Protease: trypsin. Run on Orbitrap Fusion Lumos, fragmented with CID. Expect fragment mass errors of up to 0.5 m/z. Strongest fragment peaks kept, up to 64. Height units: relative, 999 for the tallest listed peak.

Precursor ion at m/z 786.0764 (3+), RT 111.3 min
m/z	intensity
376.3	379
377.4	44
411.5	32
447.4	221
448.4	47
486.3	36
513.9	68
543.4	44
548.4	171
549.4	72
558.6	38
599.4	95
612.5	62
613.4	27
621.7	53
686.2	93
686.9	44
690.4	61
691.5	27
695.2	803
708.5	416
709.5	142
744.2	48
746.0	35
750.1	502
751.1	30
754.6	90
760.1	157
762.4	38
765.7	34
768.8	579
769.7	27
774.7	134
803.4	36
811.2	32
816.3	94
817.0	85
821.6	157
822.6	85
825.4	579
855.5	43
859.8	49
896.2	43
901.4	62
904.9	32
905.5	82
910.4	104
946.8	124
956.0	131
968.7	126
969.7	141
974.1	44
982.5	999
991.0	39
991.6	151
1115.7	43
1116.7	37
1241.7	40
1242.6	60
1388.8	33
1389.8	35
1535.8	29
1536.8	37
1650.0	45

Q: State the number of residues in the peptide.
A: 18 residues.

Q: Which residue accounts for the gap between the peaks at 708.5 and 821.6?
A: The distance between the peaks is 113.1, which fits the residue mass of leucine or isoleucine (L/I), 113.1.

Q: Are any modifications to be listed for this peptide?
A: Yes. Present: a TMT 6/10/11-plex tag on the N-terminus, carbamidomethylation on C15 and a TMT 6/10/11-plex tag on K18.

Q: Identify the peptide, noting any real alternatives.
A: (tmt)-ANAGPNTNGSQFFIC(cam)TAK(tmt), 99%

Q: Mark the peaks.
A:
- y1, 376.3
- y1 iso1, 377.4
- y5++, 411.5
- y2, 447.4
- y2 iso1, 448.4
- b3, 486.3
- b9++, 513.9
- b4, 543.4
- y3, 548.4
- y3 iso1, 549.4
- y7++, 558.6
- b12-H2O++ or y10-NH3++, 686.2
- y4-H2O, 690.4
- b12++, 695.2
- y4, 708.5
- y4 iso1, 709.5
- b6, 754.6
- b13++, 768.8
- b14-H2O++, 816.3
- y5, 821.6
- y5 iso1, 822.6
- b14++, 825.4
- b7, 855.5
- b15-H2O++, 896.2
- b16-H2O++, 946.8
- y6, 968.7
- b8, 969.7
- y7, 1115.7
- y7 iso1, 1116.7
- b11, 1241.7
- b12, 1388.8
- b12 iso1, 1389.8
- b13, 1535.8

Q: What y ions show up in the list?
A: y1, y2, y3, y4, y5, y6 and y7.

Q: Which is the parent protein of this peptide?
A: Peptidyl-prolyl cis-trans isomerase A-like 4G (PPIAL4G, P0DN37), residues 101 to 118 (other genes whose proteins hold it: 2).